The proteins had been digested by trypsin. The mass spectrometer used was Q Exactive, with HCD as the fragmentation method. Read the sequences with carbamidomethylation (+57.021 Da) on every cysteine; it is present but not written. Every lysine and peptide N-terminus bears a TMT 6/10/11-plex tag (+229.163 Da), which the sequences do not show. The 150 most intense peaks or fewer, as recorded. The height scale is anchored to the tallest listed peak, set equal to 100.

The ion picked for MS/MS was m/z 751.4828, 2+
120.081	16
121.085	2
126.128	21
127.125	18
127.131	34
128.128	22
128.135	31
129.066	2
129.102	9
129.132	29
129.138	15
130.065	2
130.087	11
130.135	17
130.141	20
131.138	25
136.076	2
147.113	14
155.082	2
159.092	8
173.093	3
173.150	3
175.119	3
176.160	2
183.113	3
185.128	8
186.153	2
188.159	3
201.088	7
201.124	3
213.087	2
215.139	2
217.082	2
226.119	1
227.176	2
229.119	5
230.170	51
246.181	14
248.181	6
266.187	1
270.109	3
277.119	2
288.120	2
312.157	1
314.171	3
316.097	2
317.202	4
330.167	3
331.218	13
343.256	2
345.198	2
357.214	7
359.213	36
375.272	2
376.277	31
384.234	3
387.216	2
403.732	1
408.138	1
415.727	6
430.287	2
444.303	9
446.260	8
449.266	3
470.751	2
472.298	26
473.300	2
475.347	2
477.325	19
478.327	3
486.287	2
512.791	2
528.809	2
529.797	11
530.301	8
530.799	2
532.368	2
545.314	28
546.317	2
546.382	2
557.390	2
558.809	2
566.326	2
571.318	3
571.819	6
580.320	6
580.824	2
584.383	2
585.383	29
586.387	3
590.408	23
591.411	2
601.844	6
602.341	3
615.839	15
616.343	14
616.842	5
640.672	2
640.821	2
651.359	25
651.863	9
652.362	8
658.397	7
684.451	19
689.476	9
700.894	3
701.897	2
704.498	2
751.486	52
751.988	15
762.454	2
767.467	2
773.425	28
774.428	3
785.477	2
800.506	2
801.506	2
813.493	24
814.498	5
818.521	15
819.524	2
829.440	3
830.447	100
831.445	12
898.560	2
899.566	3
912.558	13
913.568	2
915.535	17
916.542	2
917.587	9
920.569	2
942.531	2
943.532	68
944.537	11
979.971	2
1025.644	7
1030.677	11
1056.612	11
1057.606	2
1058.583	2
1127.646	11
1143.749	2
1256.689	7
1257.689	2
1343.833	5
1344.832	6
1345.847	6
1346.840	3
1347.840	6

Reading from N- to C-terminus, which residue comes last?
Lysine (K)

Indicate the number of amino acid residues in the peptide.
Length: 9 residues.

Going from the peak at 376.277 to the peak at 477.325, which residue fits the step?
The separation is 101.048, consistent with threonine (T) at residue mass 101.048.

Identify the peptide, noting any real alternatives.
EILVEVLTK
Match probability: 99%
Other candidates: none

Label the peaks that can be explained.
376.277 is y1, 477.325 is y2, 590.408 is y3, 689.476 is y4, 818.521 is y5, 917.587 is y6, 1030.677 is y7, 1143.749 is y8, 359.213 is b1, 472.298 is b2, 585.383 is b3, 684.451 is b4, 813.493 is b5, 912.558 is b6, 1025.644 is b7, 800.506 is y5-H2O, 331.218 is a1, 444.303 is a2, 557.390 is a3, 751.486 is prec++, 230.170 is intact tag, 126.128 is reporter, 127.125 is reporter, 127.131 is reporter, 128.128 is reporter, 128.135 is reporter, 129.132 is reporter, 129.138 is reporter, 130.135 is reporter, 130.141 is reporter, 131.138 is reporter, 473.300 is b2 isotope, 478.327 is y2 isotope, 586.387 is b3 isotope, 591.411 is y3 isotope, 751.988 is prec++ isotope, 814.498 is b5 isotope, 819.524 is y5 isotope, 913.568 is b6 isotope

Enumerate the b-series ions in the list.
b1, b2, b3, b4, b5, b6 and b7.

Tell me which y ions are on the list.
y1, y2, y3, y4, y5, y6, y7 and y8.